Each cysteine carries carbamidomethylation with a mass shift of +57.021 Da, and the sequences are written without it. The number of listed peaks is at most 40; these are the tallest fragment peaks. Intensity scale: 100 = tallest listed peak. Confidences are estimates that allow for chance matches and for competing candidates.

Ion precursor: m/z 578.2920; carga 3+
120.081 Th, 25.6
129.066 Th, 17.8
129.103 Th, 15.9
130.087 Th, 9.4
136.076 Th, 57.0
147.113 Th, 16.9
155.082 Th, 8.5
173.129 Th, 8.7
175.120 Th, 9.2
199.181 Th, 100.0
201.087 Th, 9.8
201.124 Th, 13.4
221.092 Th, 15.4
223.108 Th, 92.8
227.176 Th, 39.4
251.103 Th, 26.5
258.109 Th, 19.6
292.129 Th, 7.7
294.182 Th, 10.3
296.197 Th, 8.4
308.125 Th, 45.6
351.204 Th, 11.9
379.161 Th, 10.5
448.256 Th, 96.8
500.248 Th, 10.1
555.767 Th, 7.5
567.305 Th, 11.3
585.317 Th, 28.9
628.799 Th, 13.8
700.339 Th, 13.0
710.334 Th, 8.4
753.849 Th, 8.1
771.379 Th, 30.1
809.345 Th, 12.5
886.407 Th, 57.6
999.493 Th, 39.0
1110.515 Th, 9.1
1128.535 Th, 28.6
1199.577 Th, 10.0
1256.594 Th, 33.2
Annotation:
147.113  y1 +K
294.182  y2 +F
351.204  y3 +G
448.256  y4 +P
585.317  y5 +H
700.339  y6 +D
771.379  y7 +A
886.407  y8 +D
999.493  y9 +L
500.248  y9^2
1128.535  y10 +E
1199.577  y11 +A
1256.594  y12 +G
628.799  y12^2
710.334  y13^2 +Y
753.849  y14^2 +S
227.176  b2 +IL
129.103  y1-18
130.087  y1-17
1110.515  y10-18
555.767  y10-18^2
296.197  b3-18
199.181  a2
129.066  int GA
155.082  int PG
173.129  int LS-28
201.087  int AE
201.124  int LS
221.092  int YG
223.108  int SY-28
251.103  int SY
258.109  int GAE
292.129  int YGA
308.125  int SYG
379.161  int SYGA
120.081  F immonium
136.076  Y immonium
First choice: ILSYGAELDADHPGFK
Match probability: 99%
Also possible: none found
Mods: none | Molecular formula: C79H117N19O25 | Calculated monoisotopic mass: 1731.8468 Da | Error: +4.2 ppm | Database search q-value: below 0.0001 | Precursor neutral mass: 1731.854 Da | Order not shown by the fragments: none

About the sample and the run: The proteins had been digested by trypsin. Peptides were fragmented with HCD.